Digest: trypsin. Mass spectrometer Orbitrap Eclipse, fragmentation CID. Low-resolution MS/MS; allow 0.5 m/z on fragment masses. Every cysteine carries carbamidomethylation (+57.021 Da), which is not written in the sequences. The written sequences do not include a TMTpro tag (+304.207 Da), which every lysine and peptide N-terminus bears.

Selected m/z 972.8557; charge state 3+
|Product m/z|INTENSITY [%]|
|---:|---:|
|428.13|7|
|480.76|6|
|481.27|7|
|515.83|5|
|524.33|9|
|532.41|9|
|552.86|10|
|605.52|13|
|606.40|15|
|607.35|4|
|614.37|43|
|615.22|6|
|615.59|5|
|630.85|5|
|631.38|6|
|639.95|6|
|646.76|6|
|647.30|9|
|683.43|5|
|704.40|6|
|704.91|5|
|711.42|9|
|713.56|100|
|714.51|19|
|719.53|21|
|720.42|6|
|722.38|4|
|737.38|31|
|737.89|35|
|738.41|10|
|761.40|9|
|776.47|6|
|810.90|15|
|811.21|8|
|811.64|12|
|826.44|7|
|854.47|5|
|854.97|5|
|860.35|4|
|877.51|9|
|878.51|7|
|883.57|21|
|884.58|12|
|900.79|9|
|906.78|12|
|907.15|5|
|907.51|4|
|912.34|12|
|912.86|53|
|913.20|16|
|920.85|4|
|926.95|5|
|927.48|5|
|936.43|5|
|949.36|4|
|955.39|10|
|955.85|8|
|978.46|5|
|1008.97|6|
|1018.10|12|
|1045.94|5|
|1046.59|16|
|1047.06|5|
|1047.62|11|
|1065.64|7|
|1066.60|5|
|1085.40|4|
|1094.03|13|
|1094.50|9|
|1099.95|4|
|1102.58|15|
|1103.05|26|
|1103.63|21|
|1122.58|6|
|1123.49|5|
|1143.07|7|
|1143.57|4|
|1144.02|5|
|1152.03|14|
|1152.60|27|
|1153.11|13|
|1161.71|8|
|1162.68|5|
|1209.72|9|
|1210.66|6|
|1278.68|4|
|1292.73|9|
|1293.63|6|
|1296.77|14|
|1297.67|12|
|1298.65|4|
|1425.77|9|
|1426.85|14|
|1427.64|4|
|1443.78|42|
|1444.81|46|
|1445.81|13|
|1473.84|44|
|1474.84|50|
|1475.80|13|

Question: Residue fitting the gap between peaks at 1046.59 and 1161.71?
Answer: The peaks are 115.12 apart, matching aspartate (D) with residue mass 115.03.

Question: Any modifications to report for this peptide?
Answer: Modifications to report: none.

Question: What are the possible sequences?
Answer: TTVLGTTSGSSFPTNDYGIVKY
Confidence: 0.99
Alternative assignments: nothing close

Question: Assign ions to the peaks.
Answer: 713.56 is y3 | 1474.84 is y10 isotope | 1444.81 is b12 isotope | 1473.84 is y10 | 614.37 is y2 | 1443.78 is b12 | 737.89 is y10(2+) | 1103.05 is b19(2+) | 719.53 is b4 | 883.57 is y5 | 714.51 is y3 isotope | 1046.59 is y6 | 606.40 is b3 | 810.90 is y11(2+) | 1296.77 is b11 | 1152.03 is b20(2+) | 605.52 is b10(2+) | 1297.67 is b11 isotope | 884.58 is y5 isotope | 877.51 is b6 | 1425.77 is b12-H2O | 1209.72 is b10 | 1161.71 is y7 | 1065.64 is b8 | 615.22 is y2 isotope | 720.42 is b4 isotope | 776.47 is b5 | 1122.58 is b9 | 1210.66 is b10 isotope | 1162.68 is y7 isotope | 854.47 is y12(2+) | 1066.60 is b8 isotope | 1278.68 is b11-H2O | 607.35 is b3 isotope | 722.38 is b12(2+)

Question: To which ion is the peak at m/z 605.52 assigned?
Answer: At m/z 605.52: b10(2+), corresponding to the first 10 residues (TTVLGTTSGS), charge 2+.